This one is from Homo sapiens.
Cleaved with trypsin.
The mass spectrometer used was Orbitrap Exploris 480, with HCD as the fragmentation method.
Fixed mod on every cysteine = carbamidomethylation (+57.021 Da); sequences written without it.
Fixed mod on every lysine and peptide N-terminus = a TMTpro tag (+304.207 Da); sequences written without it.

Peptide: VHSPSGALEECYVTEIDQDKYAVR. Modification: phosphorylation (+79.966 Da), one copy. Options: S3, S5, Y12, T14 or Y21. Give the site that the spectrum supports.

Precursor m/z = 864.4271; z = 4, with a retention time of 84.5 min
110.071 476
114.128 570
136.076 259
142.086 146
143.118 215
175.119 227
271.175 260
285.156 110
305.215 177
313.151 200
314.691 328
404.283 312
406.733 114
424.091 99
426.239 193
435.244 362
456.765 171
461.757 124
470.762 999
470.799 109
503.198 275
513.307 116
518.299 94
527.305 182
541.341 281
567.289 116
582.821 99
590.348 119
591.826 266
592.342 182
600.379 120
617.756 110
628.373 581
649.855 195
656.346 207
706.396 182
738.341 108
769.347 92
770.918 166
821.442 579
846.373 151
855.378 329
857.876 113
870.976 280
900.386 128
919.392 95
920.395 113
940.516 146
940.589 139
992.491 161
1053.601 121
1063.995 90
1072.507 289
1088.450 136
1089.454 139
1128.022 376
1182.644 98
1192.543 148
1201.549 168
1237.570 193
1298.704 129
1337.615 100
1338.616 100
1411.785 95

Localization to Y12 is in line with y11++ at 821.442, b12++ at 857.876 and y12++ at 870.976; localization to T14 is not. Supporting ion data: b6++ at 435.244, b7++ at 470.762 and y14++ at 1072.507. Fit: Y12, not S5. Checked against b6++ at 435.244, b7++ at 470.762 and b3 at 628.373: Y12 fits, no fit for S3. Y12 is the modified position, so the peptide reads VHSPSGALEECY(ph)VTEIDQDKYAVR.

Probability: 0.99
Fragment annotation: 110.071 (H immonium), 136.076 (Y immonium), 175.119 (y1), 271.175 (b2++), 305.215 (intact tag), 313.151 (PSGA internal), 314.691 (b3++), 404.283 (b1), 406.733 (b5++), 426.239 (b6-H2O++), 435.244 (b6++), 461.757 (b7-H2O++), 470.762 (b7++), 470.799 (y5++), 518.299 (b8-H2O++), 527.305 (b8++), 541.341 (b2), 582.821 (b9-H2O++), 591.826 (b9++), 592.342 (y7++), 600.379 (a3), 628.373 (b3), 649.855 (y8++), 656.346 (b10++), 706.396 (y9++), 770.918 (y10++), 821.442 (y11++), 857.876 (b12++), 870.976 (y12++), 940.516 (b7), 940.589 (y5), 992.491 (y13++), 1053.601 (b8), 1063.995 (y14-NH3++), 1072.507 (y14++), 1128.022 (y15-H2O++), 1182.644 (b9), 1192.543 (y16-H2O++), 1201.549 (y16++), 1298.704 (y8), 1411.785 (y9)